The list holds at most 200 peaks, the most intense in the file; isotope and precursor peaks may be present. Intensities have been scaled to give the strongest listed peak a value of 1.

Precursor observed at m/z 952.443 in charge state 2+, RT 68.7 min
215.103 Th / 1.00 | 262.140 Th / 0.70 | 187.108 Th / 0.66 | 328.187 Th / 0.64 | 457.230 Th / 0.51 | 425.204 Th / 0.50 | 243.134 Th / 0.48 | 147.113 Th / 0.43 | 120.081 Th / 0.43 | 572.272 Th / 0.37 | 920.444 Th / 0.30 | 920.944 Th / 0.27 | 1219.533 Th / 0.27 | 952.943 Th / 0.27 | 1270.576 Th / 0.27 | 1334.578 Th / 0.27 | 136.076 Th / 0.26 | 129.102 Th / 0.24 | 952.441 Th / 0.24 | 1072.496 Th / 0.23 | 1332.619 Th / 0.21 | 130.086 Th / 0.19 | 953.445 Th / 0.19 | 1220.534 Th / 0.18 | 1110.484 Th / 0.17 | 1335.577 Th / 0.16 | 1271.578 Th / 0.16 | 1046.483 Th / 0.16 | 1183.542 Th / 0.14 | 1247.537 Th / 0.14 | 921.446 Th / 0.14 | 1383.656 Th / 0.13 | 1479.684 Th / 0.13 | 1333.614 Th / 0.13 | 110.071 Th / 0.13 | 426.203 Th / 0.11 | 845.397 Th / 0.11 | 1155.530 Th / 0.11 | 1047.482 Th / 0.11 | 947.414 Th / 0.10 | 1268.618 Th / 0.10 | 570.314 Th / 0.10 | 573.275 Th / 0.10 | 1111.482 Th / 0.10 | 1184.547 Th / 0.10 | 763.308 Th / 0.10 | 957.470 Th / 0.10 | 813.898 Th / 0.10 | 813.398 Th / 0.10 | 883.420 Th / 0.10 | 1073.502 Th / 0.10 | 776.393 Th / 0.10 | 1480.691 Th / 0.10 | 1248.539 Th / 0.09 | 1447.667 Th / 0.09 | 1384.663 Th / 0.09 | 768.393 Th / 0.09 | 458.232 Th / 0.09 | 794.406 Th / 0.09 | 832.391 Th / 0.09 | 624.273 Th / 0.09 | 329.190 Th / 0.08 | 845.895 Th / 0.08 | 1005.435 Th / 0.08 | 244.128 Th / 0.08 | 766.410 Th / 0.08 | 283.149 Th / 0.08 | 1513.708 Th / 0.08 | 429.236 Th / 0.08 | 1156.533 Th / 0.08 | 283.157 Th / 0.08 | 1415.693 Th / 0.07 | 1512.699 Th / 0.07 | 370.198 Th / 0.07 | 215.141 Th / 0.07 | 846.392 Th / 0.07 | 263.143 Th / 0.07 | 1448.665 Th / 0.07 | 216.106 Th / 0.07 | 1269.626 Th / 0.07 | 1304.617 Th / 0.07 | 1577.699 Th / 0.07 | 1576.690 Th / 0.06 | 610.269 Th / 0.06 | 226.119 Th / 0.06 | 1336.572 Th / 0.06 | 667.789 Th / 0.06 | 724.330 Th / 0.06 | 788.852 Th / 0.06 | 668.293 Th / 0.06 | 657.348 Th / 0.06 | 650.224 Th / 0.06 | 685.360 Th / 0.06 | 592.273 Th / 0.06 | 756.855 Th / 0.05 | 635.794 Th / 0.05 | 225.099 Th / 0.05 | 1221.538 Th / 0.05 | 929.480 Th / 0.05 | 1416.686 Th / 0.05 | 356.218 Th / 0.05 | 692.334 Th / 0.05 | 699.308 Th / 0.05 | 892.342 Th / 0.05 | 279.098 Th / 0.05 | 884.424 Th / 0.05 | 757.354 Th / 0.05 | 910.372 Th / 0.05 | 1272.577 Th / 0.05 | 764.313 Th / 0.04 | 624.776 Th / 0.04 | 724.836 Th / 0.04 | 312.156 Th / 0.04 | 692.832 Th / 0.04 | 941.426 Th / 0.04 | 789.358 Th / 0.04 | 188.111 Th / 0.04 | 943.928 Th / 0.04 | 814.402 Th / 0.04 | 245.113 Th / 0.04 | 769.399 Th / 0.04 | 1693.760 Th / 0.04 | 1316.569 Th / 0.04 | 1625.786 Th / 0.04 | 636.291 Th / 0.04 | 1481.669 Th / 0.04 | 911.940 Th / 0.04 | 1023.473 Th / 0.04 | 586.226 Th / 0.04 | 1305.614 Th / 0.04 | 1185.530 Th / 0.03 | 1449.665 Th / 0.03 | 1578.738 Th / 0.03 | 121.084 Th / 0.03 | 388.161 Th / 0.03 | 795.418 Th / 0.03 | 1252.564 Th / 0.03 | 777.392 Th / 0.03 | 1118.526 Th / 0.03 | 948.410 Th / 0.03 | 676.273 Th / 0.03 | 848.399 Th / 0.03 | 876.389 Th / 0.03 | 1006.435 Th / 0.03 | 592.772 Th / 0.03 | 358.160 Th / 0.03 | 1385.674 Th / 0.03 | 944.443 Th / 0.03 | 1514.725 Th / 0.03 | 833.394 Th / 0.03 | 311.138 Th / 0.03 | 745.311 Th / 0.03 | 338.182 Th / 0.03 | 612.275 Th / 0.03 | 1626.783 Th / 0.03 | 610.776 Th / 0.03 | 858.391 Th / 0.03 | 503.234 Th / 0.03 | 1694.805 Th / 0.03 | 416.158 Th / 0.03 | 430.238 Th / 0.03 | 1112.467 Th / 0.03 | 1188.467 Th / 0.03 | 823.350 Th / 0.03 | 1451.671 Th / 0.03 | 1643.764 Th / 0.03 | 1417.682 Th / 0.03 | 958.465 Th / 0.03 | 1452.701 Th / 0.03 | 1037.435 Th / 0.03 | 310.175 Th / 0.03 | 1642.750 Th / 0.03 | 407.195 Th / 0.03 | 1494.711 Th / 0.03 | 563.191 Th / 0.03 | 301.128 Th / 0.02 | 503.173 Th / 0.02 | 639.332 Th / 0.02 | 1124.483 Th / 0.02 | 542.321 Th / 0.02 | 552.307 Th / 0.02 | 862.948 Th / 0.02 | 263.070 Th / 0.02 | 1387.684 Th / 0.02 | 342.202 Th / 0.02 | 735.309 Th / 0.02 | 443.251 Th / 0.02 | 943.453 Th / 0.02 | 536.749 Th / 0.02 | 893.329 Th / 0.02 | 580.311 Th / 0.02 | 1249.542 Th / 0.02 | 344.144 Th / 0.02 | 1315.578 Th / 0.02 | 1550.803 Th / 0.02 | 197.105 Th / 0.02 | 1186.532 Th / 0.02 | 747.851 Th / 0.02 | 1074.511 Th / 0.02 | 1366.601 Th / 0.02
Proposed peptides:
1. DVLELSHYDM[Oxidation]IFYDK | 99%
Modified residues: oxidation on M10
Molecular formula: C87H126N18O28S
Calculated mass: 1902.8710 Da
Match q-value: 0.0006
From protein: Merozoite surface protein MSA180 (PF3D7_1014100, Q8IJQ4)
Residues: 578-592
Observed mass: 1902.871 Da
Cleavage: one end was not made by the enzyme
Matched peaks: 215.103 [b2] | 262.140 [y2] | 187.108 [a2] | 328.187 [b3] | 457.230 [b4] | 425.204 [y3] | 243.134 [internal LE] | 147.113 [y1] | 120.081 [immonium F] | 572.272 [y4] | 920.444 [prec-CH4SO++] | 920.944 [prec-CH4SO++ isotope] | 1219.533 [b10] | 952.943 [prec++ isotope] | 1270.576 [y10-CH4SO] | 1334.578 [y10] | 136.076 [immonium Y] | 129.102 [y1-H2O] | 952.441 [prec++] | 1072.496 [b9] | 1332.619 [b11] | 130.086 [y1-NH3] | 953.445 [prec++ 2nd isotope] | 1220.534 [b10 isotope] | 1110.484 [y8] | 1335.577 [y10 isotope] | 1271.578 [y10-CH4SO isotope] | 1046.483 [y8-CH4SO] | 1183.542 [y9-CH4SO] | 1247.537 [y9] | 921.446 [prec-CH4SO++ 2nd isotope] | 1383.656 [y11-CH4SO] | 1479.684 [b12] | 1333.614 [b11 isotope] | 110.071 [immonium H] | 426.203 [y3 isotope] | 845.397 [y13++] | 1155.530 [b10-CH4SO] | 1047.482 [y8-CH4SO isotope] | 947.414 [y7] | 1268.618 [b11-CH4SO] | 570.314 [b5] | 573.275 [y4 isotope] | 1111.482 [y8 isotope] | 1184.547 [y9-CH4SO isotope] | 957.470 [b8] | 813.898 [y13-CH4SO++ isotope] | 813.398 [y13-CH4SO++] | 883.420 [y7-CH4SO] | 1073.502 [b9 isotope] | 776.393 [b7-H2O] | 1480.691 [b12 isotope] | 1248.539 [y9 isotope] | 1447.667 [y11] | 1384.663 [y11-CH4SO isotope] | 768.393 [y6-CH4SO] | 458.232 [b4 isotope] | 794.406 [b7] | 832.391 [y6] | 624.273 [y9++] | 329.190 [b3 isotope] | 845.895 [y13++ isotope] | 244.128 [y2-H2O] | 766.410 [a7] | 1513.708 [y12-CH4SO isotope] | 429.236 [a4] | 1156.533 [b10-CH4SO isotope] | 1415.693 [b12-CH4SO] | 1512.699 [y12-CH4SO] | 215.141 [internal LE-CO] | 846.392 [y13++ 2nd isotope] | 263.143 [y2 isotope] | 1448.665 [y11 isotope] | 216.106 [b2 isotope] | 1269.626 [b11-CH4SO isotope] | 1304.617 [a11] | 1577.699 [y12 isotope] | 1576.690 [y12] | 610.269 [b10++] | 1336.572 [y10 2nd isotope] | 667.789 [y10++] | 724.330 [y11++] | 788.852 [y12++] | 668.293 [y10++ isotope] | 657.348 [b6] | 685.360 [y5] | 592.273 [y9-CH4SO++] | 756.855 [y12-CH4SO++] | 635.794 [y10-CH4SO++] | 225.099 [internal SH] | 1221.538 [b10 2nd isotope] | 929.480 [a8] | 1416.686 [b12-CH4SO isotope] | 356.218 [internal LEL] | 692.334 [y11-CH4SO++] | 279.098 [internal YD] | 884.424 [y7-CH4SO isotope] | 757.354 [y12-CH4SO++ isotope] | 1272.577 [y10-CH4SO 2nd isotope] | 624.776 [y9++ isotope] | 724.836 [y11++ isotope] | 692.832 [y11-CH4SO++ isotope] | 789.358 [y12++ isotope] | 188.111 [a2 isotope] | 943.928 [prec-NH3++] | 814.402 [y13-CH4SO++ 2nd isotope] | 245.113 [y2-NH3] | 769.399 [y6-CH4SO isotope] | 1316.569 [y10-H2O] | 1625.786 [y13-CH4SO] | 636.291 [y10-CH4SO++ isotope] | 1305.614 [a11 isotope] | 1449.665 [y11 2nd isotope] | 121.084 [immonium F isotope] | 388.161 [internal SHY] | 777.392 [b7-H2O isotope] | 948.410 [y7 isotope] | 592.772 [y9-CH4SO++ isotope] | 1385.674 [y11-CH4SO 2nd isotope] | 833.394 [y6 isotope] | 311.138 [internal FY] | 338.182 [internal LSH] | 1626.783 [y13-CH4SO isotope] | 610.776 [b10++ isotope] | 416.158 [internal HYD] | 430.238 [a4 isotope] | 1643.764 [b13 isotope] | 1417.682 [b12-CH4SO 2nd isotope] | 958.465 [b8 isotope] | 310.175 [b3-H2O] | 1642.750 [b13] | 407.195 [y3-H2O] | 563.191 [internal HYDM[Oxidation]] | 301.128 [internal HY] | 639.332 [b6-H2O] | 542.321 [a5] | 552.307 [b5-H2O] | 263.070 [internal DM[Oxidation]] | 342.202 [internal VLE] | 443.251 [internal LELS] | 536.749 [b9++] | 1249.542 [y9 2nd isotope] | 197.105 [internal SH-CO] | 1074.511 [b9 2nd isotope]

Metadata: Organism(s): Plasmodium falciparum 3D7. Recorded for this sample: material: schizonts (in human erythrocytes); extract: anti-HA immunoprecipitate, SDS-PAGE gel band; fraction: gel band J. The sample was digested using trypsin. Data were collected with HCD fragmentation on Orbitrap Fusion Lumos.